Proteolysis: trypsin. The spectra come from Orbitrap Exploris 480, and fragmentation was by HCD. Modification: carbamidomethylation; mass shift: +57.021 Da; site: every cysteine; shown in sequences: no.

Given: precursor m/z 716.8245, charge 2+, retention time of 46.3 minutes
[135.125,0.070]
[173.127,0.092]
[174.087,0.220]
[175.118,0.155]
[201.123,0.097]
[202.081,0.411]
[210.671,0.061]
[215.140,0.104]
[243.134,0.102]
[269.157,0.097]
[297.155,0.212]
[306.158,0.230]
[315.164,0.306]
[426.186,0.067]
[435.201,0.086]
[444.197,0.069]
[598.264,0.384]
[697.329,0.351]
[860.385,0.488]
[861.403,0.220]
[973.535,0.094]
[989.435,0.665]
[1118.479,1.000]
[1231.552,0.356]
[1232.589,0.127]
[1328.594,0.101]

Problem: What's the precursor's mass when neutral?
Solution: That works out to 1431.634 Da: (m/z − 1.00728) × 2.

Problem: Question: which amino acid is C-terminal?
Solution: Arginine (R)

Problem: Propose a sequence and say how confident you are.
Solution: NSLEEYVYEMR 99%

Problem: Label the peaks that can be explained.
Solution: 1118.479 (y_8), 989.435 (y_7), 860.385 (y_6), 202.081 (b_2), 598.264 (y_4), 1231.552 (y_9), 697.329 (y_5), 315.164 (b_3), 306.158 (y_2), 174.087 (a_2), 297.155 (b_3-H2O), 175.118 (y_1), 215.140 (internal LE-CO), 243.134 (internal LE), 201.123 (internal SL), 173.127 (internal SL-CO), 435.201 (y_3)

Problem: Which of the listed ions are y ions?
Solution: y1, y2, y3, y4, y5, y6, y7, y8 and y9.

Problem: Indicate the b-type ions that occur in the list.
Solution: b2 and b3.